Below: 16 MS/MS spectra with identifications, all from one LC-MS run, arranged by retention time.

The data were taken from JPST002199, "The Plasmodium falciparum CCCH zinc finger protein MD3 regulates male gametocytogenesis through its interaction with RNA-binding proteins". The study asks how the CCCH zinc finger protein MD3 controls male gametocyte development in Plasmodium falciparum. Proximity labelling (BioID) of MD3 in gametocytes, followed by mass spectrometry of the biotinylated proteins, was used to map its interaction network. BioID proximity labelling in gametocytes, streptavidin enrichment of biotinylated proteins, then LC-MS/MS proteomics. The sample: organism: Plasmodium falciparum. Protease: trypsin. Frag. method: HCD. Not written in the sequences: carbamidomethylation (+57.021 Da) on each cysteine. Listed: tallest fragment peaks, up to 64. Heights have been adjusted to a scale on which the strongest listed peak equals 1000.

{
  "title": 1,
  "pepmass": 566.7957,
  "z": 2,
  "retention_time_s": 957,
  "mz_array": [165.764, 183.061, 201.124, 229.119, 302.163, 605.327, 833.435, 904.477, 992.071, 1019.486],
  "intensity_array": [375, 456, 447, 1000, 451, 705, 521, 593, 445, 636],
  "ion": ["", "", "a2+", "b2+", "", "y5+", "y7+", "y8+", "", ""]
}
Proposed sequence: IDADISENKK [strong]
Calculated monoisotopic mass: 1131.5772 Da | Intensity explained: 58%

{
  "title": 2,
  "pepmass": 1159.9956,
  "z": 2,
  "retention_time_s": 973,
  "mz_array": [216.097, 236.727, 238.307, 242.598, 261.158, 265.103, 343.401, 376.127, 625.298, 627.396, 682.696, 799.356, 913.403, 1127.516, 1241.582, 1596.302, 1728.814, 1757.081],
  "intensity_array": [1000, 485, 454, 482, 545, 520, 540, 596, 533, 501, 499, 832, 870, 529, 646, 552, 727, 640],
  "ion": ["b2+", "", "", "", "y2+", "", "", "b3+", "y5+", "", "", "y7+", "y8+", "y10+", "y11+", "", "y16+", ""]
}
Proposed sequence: TNCTNSNANTNTLNSSSNYNK [strong]
Calculated monoisotopic mass: 2317.9829 Da | Intensity explained: 57%

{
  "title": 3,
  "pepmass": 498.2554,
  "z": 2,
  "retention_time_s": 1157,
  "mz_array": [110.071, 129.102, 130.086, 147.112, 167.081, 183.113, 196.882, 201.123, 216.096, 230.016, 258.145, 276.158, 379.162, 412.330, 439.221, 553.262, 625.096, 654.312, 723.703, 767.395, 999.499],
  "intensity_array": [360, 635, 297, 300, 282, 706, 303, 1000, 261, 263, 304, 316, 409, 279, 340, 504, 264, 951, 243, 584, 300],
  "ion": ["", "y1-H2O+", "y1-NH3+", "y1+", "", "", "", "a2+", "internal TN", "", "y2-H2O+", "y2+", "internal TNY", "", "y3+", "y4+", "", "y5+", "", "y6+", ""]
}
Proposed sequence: EVITNYEK [very strong]
Calculated monoisotopic mass: 994.4971 Da | Intensity explained: 66%

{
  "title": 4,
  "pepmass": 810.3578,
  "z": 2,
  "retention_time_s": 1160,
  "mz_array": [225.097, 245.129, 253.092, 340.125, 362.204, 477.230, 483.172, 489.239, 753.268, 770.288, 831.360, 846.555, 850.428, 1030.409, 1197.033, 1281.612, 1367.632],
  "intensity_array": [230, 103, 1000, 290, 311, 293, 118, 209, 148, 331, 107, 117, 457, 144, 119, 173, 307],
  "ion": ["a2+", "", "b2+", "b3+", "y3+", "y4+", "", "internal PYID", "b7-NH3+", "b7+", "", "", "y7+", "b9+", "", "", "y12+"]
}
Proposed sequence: DHSGMNQPYIDSQK [strong]
Calculated monoisotopic mass: 1618.7046 Da | Intensity explained: 83%

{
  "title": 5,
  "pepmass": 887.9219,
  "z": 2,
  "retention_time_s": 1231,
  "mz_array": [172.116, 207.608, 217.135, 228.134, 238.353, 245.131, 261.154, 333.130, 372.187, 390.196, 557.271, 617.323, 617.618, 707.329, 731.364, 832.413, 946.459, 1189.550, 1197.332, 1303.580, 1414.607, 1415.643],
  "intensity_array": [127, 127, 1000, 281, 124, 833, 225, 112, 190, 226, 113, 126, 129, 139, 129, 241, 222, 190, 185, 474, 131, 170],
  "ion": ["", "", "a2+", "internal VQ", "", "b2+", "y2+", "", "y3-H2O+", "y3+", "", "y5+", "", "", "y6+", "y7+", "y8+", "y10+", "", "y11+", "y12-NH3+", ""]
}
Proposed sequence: MLVQNNENTNNIENK [very strong]
Calculated monoisotopic mass: 1773.8316 Da | Intensity explained: 78%

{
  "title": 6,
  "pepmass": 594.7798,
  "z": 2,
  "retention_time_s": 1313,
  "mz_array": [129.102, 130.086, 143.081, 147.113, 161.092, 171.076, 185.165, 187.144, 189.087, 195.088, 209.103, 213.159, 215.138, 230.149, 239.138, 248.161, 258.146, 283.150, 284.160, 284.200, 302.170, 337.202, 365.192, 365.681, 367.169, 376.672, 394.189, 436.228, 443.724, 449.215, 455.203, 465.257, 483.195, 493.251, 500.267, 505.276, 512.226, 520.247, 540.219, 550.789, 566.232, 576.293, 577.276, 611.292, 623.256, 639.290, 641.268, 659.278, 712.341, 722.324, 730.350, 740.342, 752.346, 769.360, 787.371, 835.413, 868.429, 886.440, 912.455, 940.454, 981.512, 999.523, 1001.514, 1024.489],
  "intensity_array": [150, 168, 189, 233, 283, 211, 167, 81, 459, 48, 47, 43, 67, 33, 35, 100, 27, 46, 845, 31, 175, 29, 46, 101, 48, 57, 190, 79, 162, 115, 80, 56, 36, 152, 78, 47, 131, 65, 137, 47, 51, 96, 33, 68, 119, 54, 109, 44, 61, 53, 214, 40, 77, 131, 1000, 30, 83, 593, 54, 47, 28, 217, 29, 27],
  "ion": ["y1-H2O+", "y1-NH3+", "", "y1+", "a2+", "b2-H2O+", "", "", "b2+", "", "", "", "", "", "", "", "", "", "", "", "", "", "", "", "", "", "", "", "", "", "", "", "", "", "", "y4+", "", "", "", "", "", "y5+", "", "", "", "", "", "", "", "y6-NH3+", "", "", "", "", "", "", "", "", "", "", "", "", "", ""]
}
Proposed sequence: TSSSSYAPNFK [strong]
Calculated monoisotopic mass: 1187.5459 Da | Intensity explained: 20%

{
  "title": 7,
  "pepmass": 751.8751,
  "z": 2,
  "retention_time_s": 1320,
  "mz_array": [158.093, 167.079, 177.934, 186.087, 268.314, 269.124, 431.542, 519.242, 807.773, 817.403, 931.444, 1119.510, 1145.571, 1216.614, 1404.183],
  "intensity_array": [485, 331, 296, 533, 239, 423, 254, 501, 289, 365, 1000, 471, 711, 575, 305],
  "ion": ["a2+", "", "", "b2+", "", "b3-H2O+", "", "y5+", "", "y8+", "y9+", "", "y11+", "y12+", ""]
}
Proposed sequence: NATATINGLQGGEEK [strong]
Calculated monoisotopic mass: 1501.7372 Da | Intensity explained: 68%

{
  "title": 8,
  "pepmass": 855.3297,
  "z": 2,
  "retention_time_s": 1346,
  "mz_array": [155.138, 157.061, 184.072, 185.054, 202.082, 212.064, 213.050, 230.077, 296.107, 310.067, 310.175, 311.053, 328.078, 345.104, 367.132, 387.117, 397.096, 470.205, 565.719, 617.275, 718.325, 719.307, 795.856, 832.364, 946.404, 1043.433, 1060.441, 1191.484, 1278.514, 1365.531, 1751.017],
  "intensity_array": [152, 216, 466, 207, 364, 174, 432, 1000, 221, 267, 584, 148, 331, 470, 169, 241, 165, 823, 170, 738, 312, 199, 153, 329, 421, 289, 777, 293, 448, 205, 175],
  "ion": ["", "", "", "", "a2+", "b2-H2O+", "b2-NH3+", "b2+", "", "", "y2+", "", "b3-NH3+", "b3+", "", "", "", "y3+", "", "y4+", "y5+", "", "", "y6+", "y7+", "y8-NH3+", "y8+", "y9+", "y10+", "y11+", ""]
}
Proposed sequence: NDDSSMNNNTFCYK [very strong]
Calculated monoisotopic mass: 1708.6457 Da | Intensity explained: 73%

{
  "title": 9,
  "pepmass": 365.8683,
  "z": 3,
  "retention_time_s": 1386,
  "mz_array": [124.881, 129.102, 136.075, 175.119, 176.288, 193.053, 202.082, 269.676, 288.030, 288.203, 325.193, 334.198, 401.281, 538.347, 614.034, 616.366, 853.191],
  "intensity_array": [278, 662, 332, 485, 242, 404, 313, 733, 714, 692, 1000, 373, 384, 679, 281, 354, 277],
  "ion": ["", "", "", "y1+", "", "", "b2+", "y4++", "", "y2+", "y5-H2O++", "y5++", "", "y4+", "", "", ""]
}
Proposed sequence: NSNLEHIIR [very strong]
Calculated monoisotopic mass: 1094.5833 Da | Intensity explained: 52%

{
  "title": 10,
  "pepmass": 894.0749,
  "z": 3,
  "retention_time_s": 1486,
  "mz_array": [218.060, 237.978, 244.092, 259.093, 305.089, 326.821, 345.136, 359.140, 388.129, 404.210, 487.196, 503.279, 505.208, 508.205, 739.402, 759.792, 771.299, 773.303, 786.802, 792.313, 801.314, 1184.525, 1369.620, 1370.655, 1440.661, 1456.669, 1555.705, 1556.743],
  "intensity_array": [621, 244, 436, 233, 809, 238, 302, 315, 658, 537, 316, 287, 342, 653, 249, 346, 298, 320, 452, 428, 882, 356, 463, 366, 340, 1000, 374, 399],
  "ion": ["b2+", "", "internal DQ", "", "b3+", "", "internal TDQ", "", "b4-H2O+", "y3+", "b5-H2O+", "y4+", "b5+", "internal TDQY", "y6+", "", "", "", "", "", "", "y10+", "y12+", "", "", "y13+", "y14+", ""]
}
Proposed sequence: CGSTVITDQYVSGQDNSEHVVQEK [strong]
Calculated monoisotopic mass: 2679.2082 Da | Intensity explained: 60%

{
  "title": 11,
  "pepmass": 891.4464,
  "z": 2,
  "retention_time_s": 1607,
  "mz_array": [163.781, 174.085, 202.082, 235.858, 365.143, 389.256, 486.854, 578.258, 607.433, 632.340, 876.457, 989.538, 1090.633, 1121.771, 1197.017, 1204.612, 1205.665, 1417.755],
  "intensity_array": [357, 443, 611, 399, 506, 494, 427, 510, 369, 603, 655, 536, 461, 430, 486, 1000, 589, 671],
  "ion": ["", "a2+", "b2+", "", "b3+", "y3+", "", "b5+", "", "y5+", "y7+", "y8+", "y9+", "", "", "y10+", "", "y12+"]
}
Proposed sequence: NSYNVNTIMLDQNKK [very strong]
Calculated monoisotopic mass: 1780.8778 Da | Intensity explained: 68%

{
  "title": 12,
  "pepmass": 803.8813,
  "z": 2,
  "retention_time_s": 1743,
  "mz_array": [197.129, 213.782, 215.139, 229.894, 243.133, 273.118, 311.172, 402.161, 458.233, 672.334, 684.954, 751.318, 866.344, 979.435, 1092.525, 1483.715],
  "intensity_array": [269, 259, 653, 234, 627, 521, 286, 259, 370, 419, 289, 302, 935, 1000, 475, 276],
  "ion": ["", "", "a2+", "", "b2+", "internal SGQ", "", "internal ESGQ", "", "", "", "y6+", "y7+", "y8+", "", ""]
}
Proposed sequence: IESGQIIDNMNNMK [strong]
Calculated monoisotopic mass: 1605.7491 Da | Intensity explained: 60%

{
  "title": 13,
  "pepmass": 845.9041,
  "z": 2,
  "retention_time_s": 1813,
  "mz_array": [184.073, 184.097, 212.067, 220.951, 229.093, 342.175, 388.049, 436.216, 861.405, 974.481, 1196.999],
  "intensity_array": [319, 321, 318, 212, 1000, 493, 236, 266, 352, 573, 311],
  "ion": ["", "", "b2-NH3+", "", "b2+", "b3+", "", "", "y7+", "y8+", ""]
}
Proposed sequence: NNINNFIEENNIDK [strong]
Calculated monoisotopic mass: 1689.7958 Da | Intensity explained: 62%

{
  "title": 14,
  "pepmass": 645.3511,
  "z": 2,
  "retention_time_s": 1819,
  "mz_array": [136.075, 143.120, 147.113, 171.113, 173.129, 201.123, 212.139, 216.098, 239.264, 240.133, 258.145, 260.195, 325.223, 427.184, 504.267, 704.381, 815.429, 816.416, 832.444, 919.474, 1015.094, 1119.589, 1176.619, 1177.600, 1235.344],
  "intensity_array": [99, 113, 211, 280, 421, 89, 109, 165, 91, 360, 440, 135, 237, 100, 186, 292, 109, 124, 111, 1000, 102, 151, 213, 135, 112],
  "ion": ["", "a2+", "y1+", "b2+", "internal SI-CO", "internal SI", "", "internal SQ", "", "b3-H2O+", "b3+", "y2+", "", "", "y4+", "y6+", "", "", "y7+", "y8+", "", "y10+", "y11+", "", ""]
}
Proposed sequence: LGSISQSIDEIK [very strong]
Calculated monoisotopic mass: 1288.6874 Da | Intensity explained: 77%

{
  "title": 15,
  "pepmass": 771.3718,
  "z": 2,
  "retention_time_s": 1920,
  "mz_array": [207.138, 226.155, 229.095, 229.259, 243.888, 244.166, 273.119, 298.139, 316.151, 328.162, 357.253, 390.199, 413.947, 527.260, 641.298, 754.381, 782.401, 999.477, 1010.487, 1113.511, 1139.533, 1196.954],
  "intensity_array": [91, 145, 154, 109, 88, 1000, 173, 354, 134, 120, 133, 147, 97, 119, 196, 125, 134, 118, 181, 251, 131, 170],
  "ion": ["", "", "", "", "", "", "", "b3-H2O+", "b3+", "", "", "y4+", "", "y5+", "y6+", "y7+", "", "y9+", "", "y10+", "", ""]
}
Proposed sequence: DSILNNMINHAGDK [very strong]
Calculated monoisotopic mass: 1540.7304 Da | Intensity explained: 35%

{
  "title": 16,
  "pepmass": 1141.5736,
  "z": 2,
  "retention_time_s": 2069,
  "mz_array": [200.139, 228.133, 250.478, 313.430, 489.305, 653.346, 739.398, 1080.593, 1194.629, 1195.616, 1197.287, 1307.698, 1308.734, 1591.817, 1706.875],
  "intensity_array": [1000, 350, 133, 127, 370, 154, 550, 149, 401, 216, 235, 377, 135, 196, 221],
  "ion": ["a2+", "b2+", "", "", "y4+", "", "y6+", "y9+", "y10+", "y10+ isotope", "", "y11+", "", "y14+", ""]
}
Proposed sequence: NIYDANGNLINNNISYTQLK [strong]
Calculated monoisotopic mass: 2281.1339 Da | Intensity explained: 78%